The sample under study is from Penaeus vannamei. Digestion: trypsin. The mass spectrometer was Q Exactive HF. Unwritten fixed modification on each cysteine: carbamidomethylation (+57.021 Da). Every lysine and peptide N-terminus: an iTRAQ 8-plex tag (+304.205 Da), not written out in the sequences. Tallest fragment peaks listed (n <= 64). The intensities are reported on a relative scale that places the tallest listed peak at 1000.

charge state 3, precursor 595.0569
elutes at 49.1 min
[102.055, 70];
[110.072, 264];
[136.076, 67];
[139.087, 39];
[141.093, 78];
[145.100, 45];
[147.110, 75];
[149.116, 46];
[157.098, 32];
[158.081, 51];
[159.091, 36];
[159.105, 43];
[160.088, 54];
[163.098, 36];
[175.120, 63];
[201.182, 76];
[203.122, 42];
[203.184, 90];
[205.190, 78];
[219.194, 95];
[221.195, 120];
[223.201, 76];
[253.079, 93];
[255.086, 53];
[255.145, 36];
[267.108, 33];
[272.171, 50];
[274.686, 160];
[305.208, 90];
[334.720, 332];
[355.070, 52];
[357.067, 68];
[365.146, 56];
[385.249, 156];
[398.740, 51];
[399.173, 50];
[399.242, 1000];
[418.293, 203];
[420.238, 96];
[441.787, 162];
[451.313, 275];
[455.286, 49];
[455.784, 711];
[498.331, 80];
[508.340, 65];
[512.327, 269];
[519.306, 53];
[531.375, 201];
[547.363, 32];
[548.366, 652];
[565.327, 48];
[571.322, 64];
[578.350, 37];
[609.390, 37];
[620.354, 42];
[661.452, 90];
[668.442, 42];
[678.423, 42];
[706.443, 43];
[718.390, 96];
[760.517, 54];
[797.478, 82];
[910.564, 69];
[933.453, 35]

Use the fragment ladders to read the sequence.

The precursor at m/z 595.0569 with charge 3+ has a neutral mass of 1782.149 Da.

y series, read from the C-terminus, starting from water plus a proton (19.018):
y1 451.313: +432.295 = K(+304.21)
y2 548.366: +97.053 = P
y3 661.452: +113.086 = L/I
y4 760.517: +99.065 = V
From: last y ion; to: whole peptide (MH+); difference: 1022.64 = a gap, left open

b series | from N-terminus | start H+ (1.007):
b1 418.293: +417.286 = L/I with the terminal +304.21
b2 531.375: +113.082 = L/I
b3 668.442: +137.067 = H
b4 797.478: +129.036 = E
b5 910.564: +113.086 = L/I

From b 910.564, y 760.517 and the neutral mass: 113.08 = L/I

The peptide that matches is LIHEIIVLPK, with a calculated mass of 1782.159 Da. Telling L from I takes more than these masses.

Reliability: 99%
Fragment assignments: 451.313 y1, 548.366 y2, 274.686 y2²⁺, 661.452 y3, 760.517 y4, 418.293 b1, 531.375 b2, 668.442 b3, 334.720 b3²⁺, 797.478 b4, 399.242 b4²⁺, 910.564 b5, 455.784 b5²⁺, 512.327 b6²⁺, 609.390 b8-H2O²⁺, 267.108 internal-HE, 455.286 internal-EIIV, 102.055 immonium E, 110.072 immonium H, 305.208 cleaved tag